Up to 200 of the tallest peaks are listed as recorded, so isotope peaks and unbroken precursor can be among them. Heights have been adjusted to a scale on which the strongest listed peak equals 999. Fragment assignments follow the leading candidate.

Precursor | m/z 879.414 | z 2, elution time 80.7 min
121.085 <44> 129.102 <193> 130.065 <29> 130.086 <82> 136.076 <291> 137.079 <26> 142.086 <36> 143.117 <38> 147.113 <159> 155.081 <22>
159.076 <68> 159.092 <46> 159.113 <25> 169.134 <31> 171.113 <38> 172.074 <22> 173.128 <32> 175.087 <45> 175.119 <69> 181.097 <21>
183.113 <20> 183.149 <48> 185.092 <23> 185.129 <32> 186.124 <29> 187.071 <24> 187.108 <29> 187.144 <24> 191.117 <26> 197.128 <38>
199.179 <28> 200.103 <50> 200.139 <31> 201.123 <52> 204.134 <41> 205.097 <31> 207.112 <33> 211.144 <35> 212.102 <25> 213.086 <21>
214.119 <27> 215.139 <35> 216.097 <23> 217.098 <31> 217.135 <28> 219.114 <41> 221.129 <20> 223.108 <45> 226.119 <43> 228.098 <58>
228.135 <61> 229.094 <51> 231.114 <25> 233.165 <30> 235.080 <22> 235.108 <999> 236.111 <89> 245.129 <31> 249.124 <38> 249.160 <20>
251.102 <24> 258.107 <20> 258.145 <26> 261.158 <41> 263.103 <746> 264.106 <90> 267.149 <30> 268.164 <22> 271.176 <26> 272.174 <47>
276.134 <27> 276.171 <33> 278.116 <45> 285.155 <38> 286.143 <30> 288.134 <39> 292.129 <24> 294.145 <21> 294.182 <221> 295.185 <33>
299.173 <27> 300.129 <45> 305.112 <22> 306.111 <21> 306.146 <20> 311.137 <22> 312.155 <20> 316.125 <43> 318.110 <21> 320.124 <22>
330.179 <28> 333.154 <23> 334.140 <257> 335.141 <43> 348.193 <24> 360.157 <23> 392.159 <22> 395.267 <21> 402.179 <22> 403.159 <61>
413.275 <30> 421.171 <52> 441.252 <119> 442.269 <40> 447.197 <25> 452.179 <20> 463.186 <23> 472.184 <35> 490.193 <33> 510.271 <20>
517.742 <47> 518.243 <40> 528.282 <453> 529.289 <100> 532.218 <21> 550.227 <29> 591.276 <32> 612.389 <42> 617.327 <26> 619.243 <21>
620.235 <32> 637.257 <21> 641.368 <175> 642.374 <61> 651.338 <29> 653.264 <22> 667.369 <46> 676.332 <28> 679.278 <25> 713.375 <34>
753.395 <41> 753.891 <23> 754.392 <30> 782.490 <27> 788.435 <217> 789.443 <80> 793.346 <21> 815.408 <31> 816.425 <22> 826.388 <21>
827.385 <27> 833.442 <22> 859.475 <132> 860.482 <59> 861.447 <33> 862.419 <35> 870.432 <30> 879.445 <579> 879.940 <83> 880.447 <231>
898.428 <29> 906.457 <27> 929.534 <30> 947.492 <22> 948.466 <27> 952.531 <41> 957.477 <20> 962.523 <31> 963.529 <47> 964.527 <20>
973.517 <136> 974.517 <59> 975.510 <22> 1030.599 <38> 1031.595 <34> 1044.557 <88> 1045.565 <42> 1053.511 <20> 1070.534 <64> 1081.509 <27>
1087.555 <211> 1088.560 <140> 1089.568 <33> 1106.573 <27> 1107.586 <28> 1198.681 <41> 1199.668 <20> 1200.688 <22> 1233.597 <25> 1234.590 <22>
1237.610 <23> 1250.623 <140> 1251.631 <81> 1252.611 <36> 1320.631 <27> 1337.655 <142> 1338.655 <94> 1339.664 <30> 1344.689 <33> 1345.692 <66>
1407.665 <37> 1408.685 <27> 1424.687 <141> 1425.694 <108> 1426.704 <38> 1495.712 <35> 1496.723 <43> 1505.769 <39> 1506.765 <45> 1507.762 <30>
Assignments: 147.11 [y1], 294.18 [y2], 441.25 [y3], 528.28 [y4], 641.37 [y5], 788.44 [y6], 859.48 [y7], 973.52 [y8], 1087.56 [y9], 1250.62 [y10], 1337.66 [y11], 1424.69 [y12], 1495.71 [y13], 263.10 [b2], 334.14 [b3], 421.17 [b4], 129.10 [y1-H2O], 130.09 [y1-NH3], 276.17 [y2-H2O], 510.27 [y4-H2O], 1070.53 [y9-NH3], 1233.60 [y10-NH3], 1320.63 [y11-NH3], 1407.67 [y12-NH3], 403.16 [b4-H2O], 490.19 [b5-H2O], 653.26 [b6-H2O], 235.11 [a2], 306.15 [a3], 159.08 [internal AS], 173.13 [internal IS-CO], 183.11 [internal IS-H2O], 191.12 [internal FA-CO], 201.12 [internal IS], 219.11 [internal FA], 223.11 [internal SY-CO], 229.09 [internal NN], 233.17 [internal FI-CO], 251.10 [internal SY], 261.16 [internal FI], 278.12 [internal YN], 300.13 [internal NNA], 330.18 [internal FIS-H2O], 333.15 [internal NAF], 348.19 [internal FIS], 392.16 [internal YNN], 447.20 [internal NNAF], 452.18 [internal SSYN], 136.08 [Imm-Y], 137.08 [Imm-Y isotope], 236.11 [a2 isotope], 264.11 [b2 isotope], 295.19 [y2 isotope], 335.14 [b3 isotope], 529.29 [y4 isotope], 642.37 [y5 isotope], 789.44 [y6 isotope], 860.48 [y7 isotope], 974.52 [y8 isotope], 1088.56 [y9 isotope], 1089.57 [y9 2nd isotope], 1234.59 [y10-NH3 isotope], 1251.63 [y10 isotope], 1338.66 [y11 isotope], 1339.66 [y11 2nd isotope], 1425.69 [y12 isotope], 1426.70 [y12 2nd isotope], 1496.72 [y13 isotope]
Candidates: {"DFASSYNNAFISFFK": "99%"}
Modified residues: none; Molecular formula: C84H112N18O24; Monoisotopic mass: 1756.8097 Da; Matched intensity: 59%; Backbone bonds with an ion: 13 of 14; Neutral mass: 1756.813 Da

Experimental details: Source organism: Maribacter sp. MAR_2009_72. The study asks how particle-associated Maribacter strains degrade laminarin without a canonical polysaccharide utilization locus. Maribacter sp. MAR_2009_72 was grown on limiting casamino acids alone or with added laminarin, glucose or galactose, in triplicate cultures, and whole-cell proteomes were compared. Sample details: strain: MAR_2009_72 (DSM 29384); material: cells; medium: HaHa_100V with 0.3 g/L casamino acids; treatment: galactose; dose: 2 g/L; time: harvest at OD600 0.25. Digestion enzyme: trypsin. Instrument: Q Exactive HF, HCD.